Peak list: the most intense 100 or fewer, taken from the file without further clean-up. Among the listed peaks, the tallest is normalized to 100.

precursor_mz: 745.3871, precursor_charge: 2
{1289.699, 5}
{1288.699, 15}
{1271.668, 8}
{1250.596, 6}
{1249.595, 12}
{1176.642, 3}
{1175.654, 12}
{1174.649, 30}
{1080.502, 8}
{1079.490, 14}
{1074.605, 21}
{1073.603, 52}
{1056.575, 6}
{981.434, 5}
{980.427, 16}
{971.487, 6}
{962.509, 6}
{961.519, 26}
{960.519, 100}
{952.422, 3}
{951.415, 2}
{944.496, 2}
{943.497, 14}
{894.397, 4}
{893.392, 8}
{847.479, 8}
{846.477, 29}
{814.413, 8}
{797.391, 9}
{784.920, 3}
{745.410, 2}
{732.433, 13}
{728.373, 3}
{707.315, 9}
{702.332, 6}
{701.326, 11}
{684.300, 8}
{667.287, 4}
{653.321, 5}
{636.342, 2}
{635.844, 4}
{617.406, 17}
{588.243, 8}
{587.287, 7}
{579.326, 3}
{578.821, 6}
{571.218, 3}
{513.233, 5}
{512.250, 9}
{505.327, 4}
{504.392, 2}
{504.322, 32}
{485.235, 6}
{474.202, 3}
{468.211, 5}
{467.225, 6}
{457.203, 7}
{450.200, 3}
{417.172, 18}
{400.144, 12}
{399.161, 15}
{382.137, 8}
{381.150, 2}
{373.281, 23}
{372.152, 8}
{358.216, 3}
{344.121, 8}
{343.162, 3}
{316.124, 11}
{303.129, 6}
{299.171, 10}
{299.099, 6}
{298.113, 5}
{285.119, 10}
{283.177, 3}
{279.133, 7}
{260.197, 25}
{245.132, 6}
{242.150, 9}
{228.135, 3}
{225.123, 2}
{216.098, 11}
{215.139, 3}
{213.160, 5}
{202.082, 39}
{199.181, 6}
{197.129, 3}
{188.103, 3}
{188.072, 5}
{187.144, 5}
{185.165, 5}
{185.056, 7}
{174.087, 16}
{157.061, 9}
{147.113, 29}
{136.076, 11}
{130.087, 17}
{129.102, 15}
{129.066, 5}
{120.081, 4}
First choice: NSNTLNNDIMLIK - confident, 99%
PTMs: none
Formula: C62H108N18O22S
Precursor mass error: -0.7 ppm
Explained intensity: 71%
Bond coverage: 11 of 12
Protein: Serine protease 1 (PRSS1, P00760)
Residues: 100-112
Taxon: Bos taurus
Observed mass: 1488.760 Da
Residues whose order the peaks leave open: N1-S2
Fragment ions:
129.10 y1-H2O
130.09 y1-NH3
147.11 y1
174.09 a2
185.06 b2-NH3
187.14 int. TL-CO
188.10 int. NT-CO
197.13 int. TL-H2O
202.08 b2
215.14 int. TL
216.10 int. NT
228.14 int. LN
245.13 int. IM
260.20 y2
285.12 int. SNT-H2O
298.11 b3-H2O
299.10 b3-NH3
303.13 int. SNT
316.12 b3
343.16 int. NDI
344.12 int. NND
358.22 int. IML
373.28 y3
399.16 b4-H2O
400.14 b4-NH3
417.17 b4
457.20 int. LNND
474.20 int. NDIM
504.32 y4
505.33 y4 isotope
512.25 b5-H2O
513.23 b5-NH3
578.82 y10-H2O++
579.33 y10-H2O++ isotope
617.41 y5
635.84 y11-H2O++
636.34 y11-H2O++ isotope
732.43 y6
846.48 y7
847.48 y7 isotope
943.50 y8-NH3
944.50 y8-NH3 isotope
960.52 y8
961.52 y8 isotope
1056.58 y9-NH3
1073.60 y9
1074.61 y9 isotope
1174.65 y10
1175.65 y10 isotope
1271.67 y11-NH3
1288.70 y11
1289.70 y11 isotope

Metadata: Material from Mus musculus was analysed. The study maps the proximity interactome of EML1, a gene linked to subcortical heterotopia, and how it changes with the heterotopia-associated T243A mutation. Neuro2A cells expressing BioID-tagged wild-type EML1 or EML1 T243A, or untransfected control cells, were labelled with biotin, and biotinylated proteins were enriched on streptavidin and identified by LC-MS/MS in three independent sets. The sample: strain: Neuro2A; material: cells; genotype: BioID-EML1 wild type; treatment: biotin; dose: 0.05 mM; extract: streptavidin pull-down of biotinylated proteins. The digesting enzyme was trypsin. Spectra were acquired by HCD fragmentation; the instrument was Q Exactive.